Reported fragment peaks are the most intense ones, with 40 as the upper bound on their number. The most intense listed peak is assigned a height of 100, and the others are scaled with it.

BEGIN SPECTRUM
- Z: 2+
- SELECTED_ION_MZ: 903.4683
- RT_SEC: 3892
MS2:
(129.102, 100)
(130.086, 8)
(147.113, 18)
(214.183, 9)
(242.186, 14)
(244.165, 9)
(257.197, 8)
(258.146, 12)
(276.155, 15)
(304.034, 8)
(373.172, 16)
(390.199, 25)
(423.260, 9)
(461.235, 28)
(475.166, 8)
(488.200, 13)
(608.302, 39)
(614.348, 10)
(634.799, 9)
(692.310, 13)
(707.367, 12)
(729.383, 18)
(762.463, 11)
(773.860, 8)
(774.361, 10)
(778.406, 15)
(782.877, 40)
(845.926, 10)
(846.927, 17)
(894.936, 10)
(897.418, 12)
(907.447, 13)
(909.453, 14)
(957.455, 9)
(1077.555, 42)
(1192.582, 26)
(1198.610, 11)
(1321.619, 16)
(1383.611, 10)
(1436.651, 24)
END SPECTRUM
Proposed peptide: IKKDEN(+0.98)GLEAVFANEK
Probability correct: 0.99
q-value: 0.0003 | Protein's organism: Helicobacter cinaedi | Neutral mass: 1804.922 Da | Residues the ladder does not order: G7-L8
Identified fragments:
129.102 → y1-H2O
130.086 → y1-NH3
147.113 → y1
242.186 → b2
257.197 → KK internal
258.146 → y2-H2O
276.155 → y2
373.172 → y3-NH3
390.199 → y3
461.235 → y4
488.200 → KDEN(+0.98) internal
608.302 → y5
614.348 → b5
707.367 → y6
729.383 → b6
773.860 → y14-H2O++
774.361 → y14-NH3++
778.406 → y7
782.877 → y14++
846.927 → y15++
907.447 → y8
1077.555 → y10
1192.582 → y11
1321.619 → y12
1436.651 → y13

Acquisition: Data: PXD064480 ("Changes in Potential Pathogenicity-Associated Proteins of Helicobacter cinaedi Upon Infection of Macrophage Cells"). Species sampled: Helicobacter cinaedi CCUG 18818 = ATCC BAA-847. Recorded for this sample: strain: ATCC BAA-847. Digest: trypsin. Run on Q Exactive HF.